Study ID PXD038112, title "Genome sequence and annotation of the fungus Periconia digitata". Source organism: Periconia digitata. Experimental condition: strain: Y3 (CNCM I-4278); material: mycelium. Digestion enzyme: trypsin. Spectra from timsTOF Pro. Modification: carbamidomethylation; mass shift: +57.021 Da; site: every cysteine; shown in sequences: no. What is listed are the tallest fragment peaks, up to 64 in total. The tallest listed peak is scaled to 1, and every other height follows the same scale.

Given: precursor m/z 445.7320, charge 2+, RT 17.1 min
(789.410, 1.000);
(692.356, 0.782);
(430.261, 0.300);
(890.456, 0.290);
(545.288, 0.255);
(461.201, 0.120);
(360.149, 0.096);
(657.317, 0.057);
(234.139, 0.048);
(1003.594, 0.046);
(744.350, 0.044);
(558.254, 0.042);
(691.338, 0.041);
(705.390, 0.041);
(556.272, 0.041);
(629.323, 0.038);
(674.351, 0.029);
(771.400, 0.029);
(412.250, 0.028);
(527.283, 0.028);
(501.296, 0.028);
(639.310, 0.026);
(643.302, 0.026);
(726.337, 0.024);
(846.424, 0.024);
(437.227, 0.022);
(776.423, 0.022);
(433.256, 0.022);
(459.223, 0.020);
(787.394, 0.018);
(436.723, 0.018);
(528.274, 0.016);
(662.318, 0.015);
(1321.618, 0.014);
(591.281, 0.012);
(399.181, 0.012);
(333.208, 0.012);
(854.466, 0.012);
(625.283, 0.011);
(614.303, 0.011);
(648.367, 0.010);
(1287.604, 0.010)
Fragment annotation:
234.139 y2
333.208 y3
430.261 y4
545.288 y5
692.356 y6
789.410 y7
461.201 b4
558.254 b5
657.317 b6
744.350 b7
412.250 y4-18
527.283 y5-18
674.351 y6-18
771.400 y7-18
639.310 b6-18
726.337 b7-18
629.323 a6
436.723 parent-18(2+)
437.227 parent-17(2+)
890.456 parent
399.181 int(DPVS)
459.223 int(FDPV)
556.272 int(PFDPV)
643.302 int(PFDPVS)
Best candidate: TPFDPVSK
Assignment confidence: high, 99%
Molecular formula: C41H63N9O13 | Calculated monoisotopic mass: 889.4545 Da | Error: -5.7 ppm | Cleavages seen: 7 of 7 | Species: Periconia digitata | Observed mass: 889.449 Da | Cleavage: one end was not made by the enzyme